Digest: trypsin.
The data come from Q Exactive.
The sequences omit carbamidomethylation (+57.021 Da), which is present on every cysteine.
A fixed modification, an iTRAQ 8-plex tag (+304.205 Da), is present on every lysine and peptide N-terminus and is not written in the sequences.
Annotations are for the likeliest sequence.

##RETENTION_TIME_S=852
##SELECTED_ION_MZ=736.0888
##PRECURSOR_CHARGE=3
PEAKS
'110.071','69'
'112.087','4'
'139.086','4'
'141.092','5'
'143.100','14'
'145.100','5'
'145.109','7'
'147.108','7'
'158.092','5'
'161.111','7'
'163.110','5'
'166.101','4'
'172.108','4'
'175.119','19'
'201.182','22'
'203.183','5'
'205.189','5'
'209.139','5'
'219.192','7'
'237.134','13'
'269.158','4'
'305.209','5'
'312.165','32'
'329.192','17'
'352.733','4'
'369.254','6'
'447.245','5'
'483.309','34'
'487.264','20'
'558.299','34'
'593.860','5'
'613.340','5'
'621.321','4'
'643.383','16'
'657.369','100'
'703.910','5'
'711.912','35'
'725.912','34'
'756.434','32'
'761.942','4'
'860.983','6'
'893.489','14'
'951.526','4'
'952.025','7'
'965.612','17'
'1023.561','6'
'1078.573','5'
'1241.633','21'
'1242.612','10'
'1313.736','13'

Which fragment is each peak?
y1 = 175.119; y3 = 329.192; y5 = 487.264; y6 = 558.299; y7 = 657.369; y8 = 756.434; y9 = 893.489; y9^2+ = 447.245; y11 = 1078.573; y12 = 1241.633; y12^2+ = 621.321; b1^2+ = 369.254; b3 = 965.612; b3^2+ = 483.309; b7^2+ = 725.912; y1-NH3 = 158.092; y3-NH3 = 312.165; internal HV-CO = 209.139; internal HV = 237.134; imm H = 110.071; imm R-NH3 = 112.087; cleaved tag = 305.209

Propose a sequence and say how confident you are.
KLDYGQHVVAGTPGR
Match probability: 0.99

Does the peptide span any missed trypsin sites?
1 (after K1).

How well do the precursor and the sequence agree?
The deviation from the calculated m/z of 736.0899 is -1.5 ppm.

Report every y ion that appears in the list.
y1, y3, y5, y6, y7, y8, y9, y11 and y12.

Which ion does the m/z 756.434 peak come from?
Ion y8 is the peak at m/z 756.434: the last 8 residues (VVAGTPGR), charge 1+.